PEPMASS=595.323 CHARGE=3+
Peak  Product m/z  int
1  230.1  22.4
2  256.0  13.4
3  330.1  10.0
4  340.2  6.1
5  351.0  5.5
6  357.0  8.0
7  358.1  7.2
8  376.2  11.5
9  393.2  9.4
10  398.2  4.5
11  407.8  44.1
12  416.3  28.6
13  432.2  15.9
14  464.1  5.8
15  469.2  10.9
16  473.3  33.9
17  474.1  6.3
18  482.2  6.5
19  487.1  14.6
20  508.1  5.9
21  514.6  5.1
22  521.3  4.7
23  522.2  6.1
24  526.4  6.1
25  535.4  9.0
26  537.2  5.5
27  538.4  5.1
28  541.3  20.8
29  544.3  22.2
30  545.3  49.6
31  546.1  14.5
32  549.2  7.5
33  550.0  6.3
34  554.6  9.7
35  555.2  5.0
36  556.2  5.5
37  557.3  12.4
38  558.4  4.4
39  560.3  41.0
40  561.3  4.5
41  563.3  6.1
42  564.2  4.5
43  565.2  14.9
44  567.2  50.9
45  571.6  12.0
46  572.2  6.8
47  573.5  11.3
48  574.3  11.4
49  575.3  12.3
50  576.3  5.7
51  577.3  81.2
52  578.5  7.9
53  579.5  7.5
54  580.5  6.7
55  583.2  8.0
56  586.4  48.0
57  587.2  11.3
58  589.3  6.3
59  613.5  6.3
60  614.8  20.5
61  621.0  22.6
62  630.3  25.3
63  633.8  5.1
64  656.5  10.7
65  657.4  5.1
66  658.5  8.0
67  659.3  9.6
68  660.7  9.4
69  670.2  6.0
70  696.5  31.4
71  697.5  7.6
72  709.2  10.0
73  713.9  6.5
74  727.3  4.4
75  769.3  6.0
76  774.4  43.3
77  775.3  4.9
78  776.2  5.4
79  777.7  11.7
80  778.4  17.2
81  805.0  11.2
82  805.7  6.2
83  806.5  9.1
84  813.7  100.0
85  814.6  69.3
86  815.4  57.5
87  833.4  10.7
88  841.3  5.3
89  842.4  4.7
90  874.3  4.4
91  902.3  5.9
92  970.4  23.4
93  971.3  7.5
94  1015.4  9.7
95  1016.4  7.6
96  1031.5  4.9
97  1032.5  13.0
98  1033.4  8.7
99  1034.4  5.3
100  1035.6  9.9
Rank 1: (tmt)-YYGGGNEGGRAPK(tmt)
Confidence in the match: secure
Other candidates: none
PTMs: a TMT 6/10/11-plex tag on the N-terminus and a TMT 6/10/11-plex tag on K13 | Formula: C73[13C]8H124N20[15N]2O23 | Share of listed intensity explained: 21% | Backbone bonds with an ion: 10 of 12 | Measured neutral mass: 1782.947 Da | Residues whose order the peaks leave open: G8-R10
Annotation: {"y10²⁺": 586.4, "y6²⁺": 407.8, "y2": 473.3, "y12²⁺": 696.5, "b7": 970.4, "b10²⁺": 621.0, "y3": 544.3, "y11²⁺": 614.8, "y1": 376.2, "b11²⁺": 656.5, "b1": 393.2, "b7 13C": 971.3, "y2 13C": 474.1, "b4": 670.2, "b2": 556.2, "b6": 841.3, "b5": 727.3}

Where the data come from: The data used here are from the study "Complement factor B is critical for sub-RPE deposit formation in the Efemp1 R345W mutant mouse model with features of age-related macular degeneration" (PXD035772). Sampled organism(s): Mus musculus. Digestion was done with trypsin. How were the spectra acquired? On Orbitrap Fusion Lumos, using CID. Fragments were measured at unit resolution, so match them within 0.5 m/z.